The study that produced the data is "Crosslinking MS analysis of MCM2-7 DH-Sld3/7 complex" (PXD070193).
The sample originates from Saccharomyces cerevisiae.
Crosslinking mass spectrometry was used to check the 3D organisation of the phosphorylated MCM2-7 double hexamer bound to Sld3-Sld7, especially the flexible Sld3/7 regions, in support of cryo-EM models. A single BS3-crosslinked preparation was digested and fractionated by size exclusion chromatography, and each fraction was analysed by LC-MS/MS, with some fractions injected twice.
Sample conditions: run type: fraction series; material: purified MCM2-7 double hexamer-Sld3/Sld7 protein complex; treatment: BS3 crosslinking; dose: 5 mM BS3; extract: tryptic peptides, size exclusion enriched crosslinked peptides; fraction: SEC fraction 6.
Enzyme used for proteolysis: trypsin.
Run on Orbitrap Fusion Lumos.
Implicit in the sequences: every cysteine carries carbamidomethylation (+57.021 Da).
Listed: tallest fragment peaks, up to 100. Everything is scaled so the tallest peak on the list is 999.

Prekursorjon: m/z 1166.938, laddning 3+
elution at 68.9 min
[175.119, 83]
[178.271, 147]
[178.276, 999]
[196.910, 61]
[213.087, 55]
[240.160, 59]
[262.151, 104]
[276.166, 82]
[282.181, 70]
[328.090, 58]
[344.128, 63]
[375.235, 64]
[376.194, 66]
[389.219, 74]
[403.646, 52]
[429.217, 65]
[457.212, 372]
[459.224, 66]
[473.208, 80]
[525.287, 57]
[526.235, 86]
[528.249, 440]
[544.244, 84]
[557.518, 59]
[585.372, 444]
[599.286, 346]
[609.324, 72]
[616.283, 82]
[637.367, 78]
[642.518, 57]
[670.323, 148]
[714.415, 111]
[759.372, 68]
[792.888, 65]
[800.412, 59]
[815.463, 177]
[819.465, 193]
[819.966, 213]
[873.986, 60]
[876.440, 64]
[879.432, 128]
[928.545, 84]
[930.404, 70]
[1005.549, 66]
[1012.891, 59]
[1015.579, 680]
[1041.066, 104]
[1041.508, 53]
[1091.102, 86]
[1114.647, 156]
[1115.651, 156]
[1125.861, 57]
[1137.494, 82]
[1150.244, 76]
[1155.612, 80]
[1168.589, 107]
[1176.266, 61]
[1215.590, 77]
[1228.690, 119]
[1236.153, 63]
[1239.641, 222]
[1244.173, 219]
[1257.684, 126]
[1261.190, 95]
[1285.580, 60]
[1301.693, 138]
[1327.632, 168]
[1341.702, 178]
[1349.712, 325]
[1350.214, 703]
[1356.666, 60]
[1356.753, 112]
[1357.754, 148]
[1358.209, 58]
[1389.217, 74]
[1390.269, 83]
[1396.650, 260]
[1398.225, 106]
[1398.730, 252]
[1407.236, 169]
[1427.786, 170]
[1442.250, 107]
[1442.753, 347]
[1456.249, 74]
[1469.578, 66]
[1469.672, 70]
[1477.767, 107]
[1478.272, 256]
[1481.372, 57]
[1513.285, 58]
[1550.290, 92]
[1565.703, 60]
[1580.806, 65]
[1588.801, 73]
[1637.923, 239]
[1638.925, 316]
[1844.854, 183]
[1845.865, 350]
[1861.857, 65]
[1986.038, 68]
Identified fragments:
y1 175.12
y2 262.15
internal PLA 282.18
y3 375.24
y5 585.37
y6 714.42
y7 815.46
y15 2+ 819.47
y15 2+ M+1 819.97
y8 928.55
y9 1015.58
y10 1114.65
y10 M+1 1115.65
y11 1228.69
y23 2+ 1244.17
y25 2+ 1349.71
y25 2+ M+1 1350.21
y12 1356.75
y12 M+1 1357.75
y26-NH3 2+ 1398.23
y26-NH3 2+ M+1 1398.73
y13 1427.79
y27 2+ 1442.25
y27 2+ M+1 1442.75
y28 2+ 1477.77
y28 2+ M+1 1478.27
y29 2+ 1513.29
y15 1637.92
y15 M+1 1638.93
b18-NH3 1844.85
b18-NH3 M+1 1845.87
Likeliest peptide: CSIIAAANPNGGRYN[Deamidated]STLPLAQNVSLTEPILSR, moderate or CSIIAAANPN[Deamidated]GGRYNSTLPLAQNVSLTEPILSR, very low
Source protein: DNA replication licensing factor MCM2 (MCM2, P29469)
Taxon: Saccharomyces cerevisiae